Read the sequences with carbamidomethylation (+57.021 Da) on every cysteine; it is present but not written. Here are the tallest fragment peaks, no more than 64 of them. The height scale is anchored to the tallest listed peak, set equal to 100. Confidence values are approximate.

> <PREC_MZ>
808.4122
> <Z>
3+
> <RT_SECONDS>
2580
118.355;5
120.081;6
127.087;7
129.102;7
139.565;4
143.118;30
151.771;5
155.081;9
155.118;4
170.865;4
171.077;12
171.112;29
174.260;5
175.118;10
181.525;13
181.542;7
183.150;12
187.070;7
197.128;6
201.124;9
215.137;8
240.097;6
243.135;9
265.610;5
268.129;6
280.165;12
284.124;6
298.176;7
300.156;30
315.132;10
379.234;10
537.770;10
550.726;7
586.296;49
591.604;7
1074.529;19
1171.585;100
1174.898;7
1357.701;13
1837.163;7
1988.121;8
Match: AVELEGEQPISVPPSTNHTVYR (90%)
Modifications: none
Calculated mass: 2422.2129 Da
Mass error: +0.8 ppm
Explained intensity: 66%
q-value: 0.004
Source protein: Delta-1-pyrroline-5-carboxylate dehydrogenase, mitochondrial (Aldh4a1, Q8CHT0)
Location: 176-197
Taxon: Mus musculus
Observed mass: 2422.215 Da
Termini: one end was not made by the enzyme
Residues whose order the peaks leave open: A1-V2, L4-V12, P14-Y21
Matched peaks: 1171.585: y10, 586.296: y10++, 143.118: a2, 300.156: b3, 171.112: b2, 1074.529: y9, 280.165: internal PIS-H2O, 537.770: y9++, 175.118: y1, 315.132: internal GEQ, 243.135: internal EL, 201.124: internal IS, 215.137: internal EL-CO, 187.070: internal EG, 298.176: internal PIS, 197.128: internal VP

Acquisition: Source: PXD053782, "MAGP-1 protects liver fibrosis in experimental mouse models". Sample species: Mus musculus. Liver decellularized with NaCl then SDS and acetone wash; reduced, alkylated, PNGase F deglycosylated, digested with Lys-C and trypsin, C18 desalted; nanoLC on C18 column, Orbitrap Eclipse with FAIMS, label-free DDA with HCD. Sample conditions: material: liver extracellular matrix scaffold; genotype: wild type (Mfap2+/+ littermate); treatment: carbon tetrachloride (CCl4) injection; time: 8 weeks of CCl4; extract: decellularized insoluble matrix, in-solution digest. Protein cleavage by trypsin. MS/MS fragmentation: HCD.